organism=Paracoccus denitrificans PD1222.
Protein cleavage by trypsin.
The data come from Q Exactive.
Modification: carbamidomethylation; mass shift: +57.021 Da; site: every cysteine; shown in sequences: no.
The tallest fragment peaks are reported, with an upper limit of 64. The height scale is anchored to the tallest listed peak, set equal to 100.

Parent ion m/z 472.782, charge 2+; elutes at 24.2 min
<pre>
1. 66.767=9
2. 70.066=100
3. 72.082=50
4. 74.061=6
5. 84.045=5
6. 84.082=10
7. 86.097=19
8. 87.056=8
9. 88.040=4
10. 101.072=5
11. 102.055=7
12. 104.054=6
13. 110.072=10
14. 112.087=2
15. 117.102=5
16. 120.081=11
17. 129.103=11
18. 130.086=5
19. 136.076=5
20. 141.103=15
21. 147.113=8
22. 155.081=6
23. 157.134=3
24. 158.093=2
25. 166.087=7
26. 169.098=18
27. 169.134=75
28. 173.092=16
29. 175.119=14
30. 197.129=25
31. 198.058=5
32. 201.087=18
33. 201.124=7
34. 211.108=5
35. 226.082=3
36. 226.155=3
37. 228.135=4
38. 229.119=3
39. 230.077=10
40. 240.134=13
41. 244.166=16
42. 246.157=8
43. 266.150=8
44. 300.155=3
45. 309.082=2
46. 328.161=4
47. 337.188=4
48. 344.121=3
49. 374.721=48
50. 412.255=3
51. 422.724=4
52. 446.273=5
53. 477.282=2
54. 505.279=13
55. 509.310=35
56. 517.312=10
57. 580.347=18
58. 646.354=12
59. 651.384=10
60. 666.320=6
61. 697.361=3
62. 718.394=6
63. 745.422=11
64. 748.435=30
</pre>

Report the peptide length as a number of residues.
10 residues long.

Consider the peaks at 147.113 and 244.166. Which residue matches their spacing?
The gap equals 97.053 and corresponds to proline (P), which has a residue mass of 97.053.

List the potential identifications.
PVPAAPPAPK (very high, 99%)

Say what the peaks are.
* 70.07 = imm(P)
* 72.08 = imm(V)
* 84.08 = imm(K-NH3)
* 129.10 = y1-H2O+
* 130.09 = y1-NH3+
* 141.10 = int. PA-CO
* 147.11 = y1+
* 169.10 = int. PA
* 169.13 = a2+
* 197.13 = b2+
* 226.16 = y2-H2O+
* 240.13 = int. PAA
* 244.17 = y2+
* 266.15 = int. APP
* 337.19 = int. PAAP
* 374.72 = y8++
* 412.26 = y4+
* 505.28 = int. PAAPPA
* 509.31 = y5+
* 580.35 = y6+
* 651.38 = y7+
* 748.44 = y8+

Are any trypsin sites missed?
Missed sites: 0.

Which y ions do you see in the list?
y1, y2, y4, y5, y6, y7 and y8.